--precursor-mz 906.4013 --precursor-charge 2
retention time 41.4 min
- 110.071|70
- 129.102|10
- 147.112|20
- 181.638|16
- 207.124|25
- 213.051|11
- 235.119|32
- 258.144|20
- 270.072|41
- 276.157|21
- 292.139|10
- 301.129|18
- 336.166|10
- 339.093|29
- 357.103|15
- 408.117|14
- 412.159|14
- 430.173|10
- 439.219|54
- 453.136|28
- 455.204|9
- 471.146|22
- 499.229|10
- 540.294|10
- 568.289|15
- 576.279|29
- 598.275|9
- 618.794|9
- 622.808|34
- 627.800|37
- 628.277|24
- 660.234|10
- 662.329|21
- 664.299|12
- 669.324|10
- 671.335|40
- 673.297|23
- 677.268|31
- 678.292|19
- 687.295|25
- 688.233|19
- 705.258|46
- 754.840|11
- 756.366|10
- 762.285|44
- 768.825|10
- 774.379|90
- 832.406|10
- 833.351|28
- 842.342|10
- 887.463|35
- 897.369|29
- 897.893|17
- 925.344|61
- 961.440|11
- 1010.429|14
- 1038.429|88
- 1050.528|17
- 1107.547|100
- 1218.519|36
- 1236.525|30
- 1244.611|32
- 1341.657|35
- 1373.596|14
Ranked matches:
1) DN(-17.03)GSNPHGYLPTHYEK, 70%
Observed mass: 1810.788 Da
Labelled peaks:
mz,ion
110.071,H immonium
129.102,y1-H2O
147.112,y1
207.124,internal PH-CO
213.051,b2
235.119,internal PH
258.144,y2-H2O
270.072,b3
276.157,y2
292.139,internal PHG
301.129,internal HY
336.166,internal PTH
339.093,b4-H2O
357.103,b4
412.159,internal HYE-H2O
430.173,internal HYE
439.219,y3
453.136,b5-H2O
455.204,internal PHGY
471.146,b5
499.229,internal PTHY
568.289,internal PHGYL
576.279,y4
622.808,y10^2
628.277,internal PTHYE
662.329,y11-H2O^2
671.335,y11^2
677.268,a7
678.292,b13-H2O^2
687.295,b13^2
688.233,b7-NH3
705.258,b7
756.366,y6-H2O
762.285,b8
768.825,b14^2
774.379,y6
833.351,b15^2
887.463,y7
897.893,p-NH3^2
925.344,b9
1010.429,a10
1038.429,b10
1050.528,y8
1107.547,y9
1218.519,b12-H2O
1236.525,b12
1244.611,y10
1341.657,y11
1373.596,b13

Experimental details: organism=Arabidopsis thaliana. Immunoprecipitation of tagged DCS proteins, on-bead Lys-C/trypsin digestion, StageTip cleanup; Easy-nLC 1200 with a 35 cm C18 column, 75 min gradient; Orbitrap Eclipse DDA with HCD fragmentation and ion-trap MS2. Experimental condition: genotype: DCS3 overexpression (HA tag); treatment: immunoprecipitation bait DCS3 (HA tag). Proteolysis was carried out with trypsin. Fragmentation used: HCD.